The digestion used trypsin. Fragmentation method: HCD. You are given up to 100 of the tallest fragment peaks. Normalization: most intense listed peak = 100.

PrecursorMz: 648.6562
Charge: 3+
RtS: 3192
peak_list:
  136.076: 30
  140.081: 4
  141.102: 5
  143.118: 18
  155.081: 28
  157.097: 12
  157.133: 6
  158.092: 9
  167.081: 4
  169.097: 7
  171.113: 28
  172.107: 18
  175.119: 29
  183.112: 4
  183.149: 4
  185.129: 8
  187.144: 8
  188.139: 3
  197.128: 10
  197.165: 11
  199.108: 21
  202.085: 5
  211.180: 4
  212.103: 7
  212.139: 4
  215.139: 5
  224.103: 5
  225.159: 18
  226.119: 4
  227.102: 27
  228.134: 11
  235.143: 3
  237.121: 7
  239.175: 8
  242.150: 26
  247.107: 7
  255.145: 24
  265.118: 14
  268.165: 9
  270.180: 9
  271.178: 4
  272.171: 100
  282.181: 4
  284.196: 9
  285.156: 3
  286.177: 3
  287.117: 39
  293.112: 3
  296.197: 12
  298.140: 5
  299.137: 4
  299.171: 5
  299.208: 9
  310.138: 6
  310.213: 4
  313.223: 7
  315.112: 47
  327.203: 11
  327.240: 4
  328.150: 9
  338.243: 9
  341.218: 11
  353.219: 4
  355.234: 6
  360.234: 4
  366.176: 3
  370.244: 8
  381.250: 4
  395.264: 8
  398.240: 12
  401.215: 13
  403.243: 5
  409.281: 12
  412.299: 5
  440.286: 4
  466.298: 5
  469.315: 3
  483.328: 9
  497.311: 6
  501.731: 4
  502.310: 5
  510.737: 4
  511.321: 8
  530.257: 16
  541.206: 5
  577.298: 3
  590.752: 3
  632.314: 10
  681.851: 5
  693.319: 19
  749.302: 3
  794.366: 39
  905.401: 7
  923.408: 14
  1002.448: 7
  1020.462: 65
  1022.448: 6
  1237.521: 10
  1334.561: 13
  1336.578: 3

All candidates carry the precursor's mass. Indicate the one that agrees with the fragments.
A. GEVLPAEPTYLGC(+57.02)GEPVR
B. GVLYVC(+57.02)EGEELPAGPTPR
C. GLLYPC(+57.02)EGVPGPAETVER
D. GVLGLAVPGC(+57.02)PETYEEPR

Candidate D, GVLGLAVPGC(+57.02)PETYEEPR. The b and y ion matches total 1 for A, 4 for B, 4 for C and 17 for D.

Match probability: 99%
Fragment annotation: y2 = 272.171, y8 = 1020.462, PGC(+57.02) internal = 315.112, y6 = 794.366, Y immonium = 136.076, y1 = 175.119, GLA internal = 242.150, y2-17 = 255.145, y5 = 693.319, y4 = 530.257, y7 = 923.408, y11 = 1334.561, y3 = 401.215, b2 = 157.097, GLAV internal = 341.218, b4 = 327.203, y10 = 1237.521, a4 = 299.208, LGL internal = 284.196, a6 = 483.328, PET internal = 328.150, y1-17 = 158.092, b3 = 270.180, AVP internal = 268.165, b6 = 511.321, y8-18 = 1002.448, y7-18 = 905.401, LGLA internal = 355.234, PET-18 internal = 310.138, PGC(+57.02)PE internal = 541.206, LAVP internal = 381.250, y8-18(2+) = 501.731, b5 = 440.286, y8(2+) = 510.737, y9(2+) = 590.752, PETYEE internal = 749.302